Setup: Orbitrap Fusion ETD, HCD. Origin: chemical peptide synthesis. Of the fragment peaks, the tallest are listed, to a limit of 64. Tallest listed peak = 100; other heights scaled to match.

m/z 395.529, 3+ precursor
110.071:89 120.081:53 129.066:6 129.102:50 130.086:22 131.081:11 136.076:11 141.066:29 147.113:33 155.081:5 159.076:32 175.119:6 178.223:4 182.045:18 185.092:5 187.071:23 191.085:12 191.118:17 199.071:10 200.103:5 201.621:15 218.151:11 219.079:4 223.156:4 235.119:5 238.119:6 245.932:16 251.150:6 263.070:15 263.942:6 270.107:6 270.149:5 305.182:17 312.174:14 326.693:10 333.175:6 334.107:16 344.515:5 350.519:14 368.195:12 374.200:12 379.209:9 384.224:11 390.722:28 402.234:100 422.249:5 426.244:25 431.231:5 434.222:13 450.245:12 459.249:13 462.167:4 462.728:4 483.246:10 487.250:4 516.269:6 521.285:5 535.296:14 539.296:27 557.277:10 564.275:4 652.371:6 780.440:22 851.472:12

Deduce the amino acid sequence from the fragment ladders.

Neutral precursor mass: 1183.565 Da, from m/z 395.529 at charge 3+.

y ladder, starting at 19.018 for water plus a proton, read from the C-terminus:
y1 147.113: +128.095 = K
y2 218.151: +71.038 = A
y3 305.182: +87.031 = S
y4 402.234: +97.052 = P
y5 539.296: +137.062 = H
y6 652.371: +113.075 = L/I
y? 780.440: +128.069 = possibly Q, or A + G (order not shown)
y? 851.472: +71.032 = A
Subtract the last y ion from the whole peptide (MH+): 333.10 = possibly M(+15.99) + W (order not shown)

b ladder, read from the N-terminal end, beginning with a proton (1.007):
b? 187.071: +186.064 = possibly W, or A + D, or E + G (order not shown)
b? 334.107: +147.036 = M(+15.99)
b? 462.167: +128.060 = possibly Q, or A + G (order not shown)

b 462.167 plus y 780.440 differs from the neutral mass plus two protons by 57.03 = G
b 462.167 plus y 652.371 differs from the neutral mass plus two protons by 71.04 = A

What the steps support is [gap 186.064]M[Oxidation]AGALHPSAK; they leave the rest open. Mass does not tell L from I, so L stands for either.

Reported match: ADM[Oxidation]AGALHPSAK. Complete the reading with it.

AD weighs 186.064, for the gap of 186.064.
Calculated mass 1183.566 Da; observed 1183.565 Da.

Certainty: 0.99
Marked peaks: {"y1": 147.113, "y2": 218.151, "y3": 305.182, "y4": 402.234, "y4²⁺": 201.621, "y5": 539.296, "y5²⁺": 270.149, "y6": 652.371, "y6²⁺": 326.693, "y8": 780.440, "y8²⁺": 390.722, "y9": 851.472, "y9²⁺": 426.244, "y11²⁺": 557.277, "b2": 187.071, "b3": 334.107, "b5": 462.167, "y1-H2O": 129.102, "y1-NH3": 130.086, "y4-H2O": 384.224, "y5-H2O": 521.285, "b3-CH4SO": 270.107, "a2": 159.076, "p-CH4SO³⁺": 374.200, "int AG": 129.066, "int PS": 185.092, "int M[Oxidation]A-CO": 191.085, "int AGA": 200.103, "int M[Oxidation]A": 219.079, "int LH-CO": 223.156, "int HP": 235.119, "int LH": 251.150, "int DM[Oxidation]": 263.070, "int GALH": 379.209, "Imm-H": 110.071}